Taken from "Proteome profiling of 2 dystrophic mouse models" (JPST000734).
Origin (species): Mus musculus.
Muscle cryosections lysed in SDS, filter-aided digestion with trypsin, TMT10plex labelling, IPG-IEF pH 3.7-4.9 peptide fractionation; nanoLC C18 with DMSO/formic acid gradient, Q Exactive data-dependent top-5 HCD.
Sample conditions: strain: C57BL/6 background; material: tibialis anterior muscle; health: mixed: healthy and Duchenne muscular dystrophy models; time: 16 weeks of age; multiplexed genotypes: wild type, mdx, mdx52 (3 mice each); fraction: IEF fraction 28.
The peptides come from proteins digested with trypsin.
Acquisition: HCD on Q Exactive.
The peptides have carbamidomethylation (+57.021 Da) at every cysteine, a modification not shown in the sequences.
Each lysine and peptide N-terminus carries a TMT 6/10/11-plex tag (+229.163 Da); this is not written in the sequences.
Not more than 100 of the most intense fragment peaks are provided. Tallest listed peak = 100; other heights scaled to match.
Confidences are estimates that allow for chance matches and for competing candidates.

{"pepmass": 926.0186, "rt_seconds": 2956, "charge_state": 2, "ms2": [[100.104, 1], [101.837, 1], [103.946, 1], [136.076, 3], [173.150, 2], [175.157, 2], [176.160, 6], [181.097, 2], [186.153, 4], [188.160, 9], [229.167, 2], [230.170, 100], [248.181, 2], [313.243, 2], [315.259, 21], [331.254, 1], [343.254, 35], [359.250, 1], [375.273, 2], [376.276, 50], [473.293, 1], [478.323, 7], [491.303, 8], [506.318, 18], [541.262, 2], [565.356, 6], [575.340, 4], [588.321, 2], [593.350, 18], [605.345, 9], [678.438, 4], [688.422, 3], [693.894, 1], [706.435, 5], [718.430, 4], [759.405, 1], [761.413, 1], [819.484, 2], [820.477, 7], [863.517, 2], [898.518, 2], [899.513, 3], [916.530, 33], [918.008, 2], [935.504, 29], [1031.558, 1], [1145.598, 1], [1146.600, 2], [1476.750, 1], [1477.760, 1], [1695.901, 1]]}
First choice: LYSLNDPTLNDK (confident)
Modifications: only the fixed ones
Calculated monoisotopic mass: 1850.0191 Da
Precursor mass error: +1.9 ppm
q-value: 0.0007
From protein: Popeye domain-containing protein 1 (Popdc1, Q9ES83)
Observed mass: 1850.023 Da
Order not fixed by the main ion series: none
Fragment assignments: 230.170 -> whole tag, 376.276 -> y1, 343.254 -> b1, 916.530 -> y6, 935.504 -> b6, 315.259 -> a1, 593.350 -> b3, 506.318 -> b2, 605.345 -> y3, 491.303 -> y2, 820.477 -> b5, 478.323 -> a2, 565.356 -> a3, 706.435 -> b4, 718.430 -> y4, 575.340 -> b3-H2O, 678.438 -> a4, 688.422 -> b4-H2O, 136.076 -> imm Y, 898.518 -> y6-H2O, 819.484 -> y5, 541.262 -> internal-PTLND, 1146.600 -> y8 M+1, 588.321 -> y3-NH3, 1031.558 -> y7, 359.250 -> y1-NH3, 1145.598 -> y8, 473.293 -> y2-H2O